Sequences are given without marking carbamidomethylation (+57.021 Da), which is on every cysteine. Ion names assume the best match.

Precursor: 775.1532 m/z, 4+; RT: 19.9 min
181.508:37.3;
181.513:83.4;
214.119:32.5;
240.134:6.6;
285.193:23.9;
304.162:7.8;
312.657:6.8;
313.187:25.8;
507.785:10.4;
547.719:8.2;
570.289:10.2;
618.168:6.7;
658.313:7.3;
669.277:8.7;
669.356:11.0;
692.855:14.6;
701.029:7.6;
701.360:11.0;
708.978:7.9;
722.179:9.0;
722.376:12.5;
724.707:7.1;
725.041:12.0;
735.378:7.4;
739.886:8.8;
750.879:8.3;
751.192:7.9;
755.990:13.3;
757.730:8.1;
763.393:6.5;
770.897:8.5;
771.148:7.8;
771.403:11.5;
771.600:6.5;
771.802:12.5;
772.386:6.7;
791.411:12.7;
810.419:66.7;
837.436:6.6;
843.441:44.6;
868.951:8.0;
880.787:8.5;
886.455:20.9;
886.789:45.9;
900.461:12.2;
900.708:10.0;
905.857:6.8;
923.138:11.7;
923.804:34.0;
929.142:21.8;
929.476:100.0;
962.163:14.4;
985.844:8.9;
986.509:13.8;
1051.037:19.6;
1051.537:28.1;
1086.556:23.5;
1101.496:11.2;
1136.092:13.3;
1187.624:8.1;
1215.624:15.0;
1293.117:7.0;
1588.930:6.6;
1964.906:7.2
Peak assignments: y23+++ 810.419, y25+++ 13C 886.789, y24+++ 843.441, b3 214.119, y19++ 13C 1051.537, b4 313.187, a4 285.193, y20++ 1086.556, y26+++ 929.142, y25+++ 886.455, y19++ 1051.037, y27+++ 962.163, y21++ 1136.092, y22+++ 791.411, y20+++ 13C 725.041, precursor-NH3++++ 13C2 771.403, y19+++ 13C 701.360, b7 669.356, b6 570.289, y28+++ 985.844, precursor-NH3++++ 770.897, y21+++ 757.730, precursor-NH3++++ 13C 771.148, y2 304.162, y19+++ 701.029, y20+++ 724.707
Possible identities:
* AAAVQEVGTVAGASTRPELPKNFELGAEER (strong, 90%)
Molecular formula: C133H217N39O46
Cleavages seen: 11 of 29
Neutral mass: 3096.584 Da

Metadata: Sample source (organism): Chlamydomonas reinhardtii. Sample details: strain: CC-4422 (dhc1b-3, mt+); genotype: dhc1b-3 temperature-sensitive dynein-2 heavy chain mutant; material: cilia; treatment: 34 °C for 10 hours, in situ DSSO cross-linking; medium: Tris-acetate-phosphate (TAP); extract: DSSO cross-linked peptides, size exclusion chromatography fraction; fraction: SEC A4. Digestion enzyme: trypsin. Measured on Orbitrap Eclipse.